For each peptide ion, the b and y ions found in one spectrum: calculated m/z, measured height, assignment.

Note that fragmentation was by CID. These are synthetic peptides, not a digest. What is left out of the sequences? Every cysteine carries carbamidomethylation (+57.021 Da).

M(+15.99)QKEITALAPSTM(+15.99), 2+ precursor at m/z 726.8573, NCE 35
267.10	3	y2
354.13	2	y3
451.19	69	y4
522.22	45	y5
533.24	1	b4
550.29	1	b10 2+
635.31	12	y6
644.33	3	b12 2+
646.32	6	b5
706.34	3	y7
747.37	4	b6
807.39	3	y8
818.41	9	b7
931.49	52	b8
1002.53	100	b9
1186.61	1	b11

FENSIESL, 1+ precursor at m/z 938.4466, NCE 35
277.12	15	b2
348.18	2	y3
391.16	42	b3
461.26	6	y4
478.19	29	b4
548.29	5	y5
591.28	99	b5
662.34	25	y6
720.32	100	b6
791.38	1	y7
807.35	96	b7

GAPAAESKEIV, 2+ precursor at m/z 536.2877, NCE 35
226.12	12	b3
231.17	6	y2
297.16	13	b4
356.68	2	b8 2+
360.21	1	y3
368.19	15	b5
388.21	1	y7 2+
421.21	28	b9 2+
423.73	3	y8 2+
472.26	5	y9 2+
477.75	100	b10 2+
488.31	11	y4
497.24	70	b6
507.78	7	y10 2+
575.34	15	y5
584.27	11	b7
704.38	15	y6
712.36	14	b8
775.42	19	y7
841.41	28	b9
846.46	9	y8
954.49	15	b10

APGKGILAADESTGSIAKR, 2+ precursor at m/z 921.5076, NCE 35
303.21	1	y2
354.21	8	b4
374.25	5	y3
411.24	4	b5
487.34	3	y4
524.32	22	b6
567.79	2	y11 2+
574.37	5	y5
603.31	2	y12 2+
631.39	10	y6
637.40	34	b7
659.85	1	y13 2+
708.44	28	b8
716.39	2	y14 2+
732.44	11	y7
734.89	1	b16 2+
744.90	12	y15 2+
779.48	18	b9
808.95	31	y16 2+
819.47	31	y8
837.46	100	y17 2+
885.99	37	y18 2+
894.50	44	b10
948.51	82	y9
1023.55	13	b11
1063.54	52	y10
1110.58	5	b12
1134.57	84	y11
1205.61	97	y12
1211.63	5	b13
1268.65	3	b14
1318.70	78	y13
1355.68	3	b15
1431.78	12	y14
1468.76	5	b16
1488.80	46	y15
1539.80	5	b17
1616.90	2	y16
1667.90	13	b18
1673.92	6	y17

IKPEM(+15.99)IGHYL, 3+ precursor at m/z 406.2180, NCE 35
132.10	3	y1
242.19	21	b2
295.17	7	y2
301.67	2	y5 2+
308.16	7	b5 2+
339.24	2	b3
364.70	3	b6 2+
375.19	4	y6 2+
432.22	1	y3
439.71	1	y7 2+
461.74	18	b8 2+
488.23	100	y8 2+
489.25	24	y4
543.28	19	b9 2+
552.28	68	y9 2+
602.33	13	y5
615.32	4	b5

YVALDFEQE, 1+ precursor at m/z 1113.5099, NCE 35
405.16	4	y3
447.26	3	b4
552.23	9	y4
562.29	12	b5
667.26	19	y5
709.36	26	b6
780.34	27	y6
838.40	75	b7
851.38	55	y7
950.45	3	y8
966.46	100	b8

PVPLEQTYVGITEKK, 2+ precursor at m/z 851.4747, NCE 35
505.30	2	y4
536.31	1	b5
648.35	1	y11 2+
675.40	5	y6
753.41	100	y13 2+
774.47	2	y7
802.95	3	y14 2+
937.54	3	y8
1027.55	2	b9
1038.58	3	y9
1166.64	4	y10
1197.65	2	b11
1295.68	3	y11
1505.82	4	y13

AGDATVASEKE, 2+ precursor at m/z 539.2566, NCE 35
244.09	15	b3
276.16	18	y2
315.13	14	b4
382.20	1	y7 2+
405.20	12	y3
416.18	30	b5
417.71	1	y8 2+
465.73	17	b10 2+
475.23	6	y9 2+
492.23	63	y4
503.74	4	y10 2+
515.25	41	b6
563.27	100	y5
586.28	27	b7
662.34	53	y6
673.32	7	b8
763.38	51	y7
802.36	24	b9
834.42	15	y8
930.45	51	b10
949.45	10	y9
1006.47	2	y10

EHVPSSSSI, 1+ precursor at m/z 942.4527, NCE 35
366.18	9	b3
393.20	3	y4
577.28	100	y6
637.29	3	b6
676.35	20	y7
724.33	4	b7
811.36	5	b8
813.41	2	y8

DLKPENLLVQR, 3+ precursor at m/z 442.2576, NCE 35
175.12	1	y1
201.63	10	y3 2+
229.12	5	b2
258.17	15	y4 2+
303.18	19	y2
314.71	3	y5 2+
349.18	3	b6 2+
357.21	4	b3
402.25	100	y3
405.72	49	b7 2+
436.25	2	y7 2+
454.27	3	b4
462.26	40	b8 2+
484.78	1	y8 2+
511.80	13	b9 2+
515.33	45	y4
548.83	23	y9 2+
575.83	2	b10 2+
583.31	2	b5
628.41	2	y5
697.35	20	b6
810.44	33	b7
923.52	3	b8

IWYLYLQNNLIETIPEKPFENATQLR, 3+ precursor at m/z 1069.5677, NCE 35
463.23	13	b3
576.32	8	b4
602.33	7	y10 2+
666.85	3	y11 2+
702.39	3	y6
715.38	80	y12 2+
739.38	15	b5
771.92	9	y13 2+
822.44	10	y14 2+
831.43	1	y7
852.47	18	b6
886.96	20	y15 2+
943.50	10	y16 2+
978.50	2	y8
980.52	8	b7
1000.05	3	y17 2+
1057.07	12	y18 2+
1075.55	16	y9
1094.57	2	b8
1114.09	65	y19 2+
1115.10	25	b18 2+
1178.12	81	y20 2+
1203.65	2	y10
1208.61	2	b9
1234.66	100	y21 2+
1316.19	98	y22 2+
1321.69	4	b10
1372.73	42	y23 2+
1429.74	8	y12
1434.78	5	b11
1563.82	2	b12
1664.87	2	b13
1777.95	5	b14

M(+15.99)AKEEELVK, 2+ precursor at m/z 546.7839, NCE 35
246.18	22	y2
359.27	33	y3
367.65	22	b6 2+
424.20	22	b7 2+
437.75	44	y7 2+
473.73	33	b8 2+
476.22	22	b4
488.31	44	y4
605.26	22	b5
617.35	33	y5
734.30	56	b6
746.39	100	y6
847.39	78	b7
874.49	44	y7
946.46	78	b8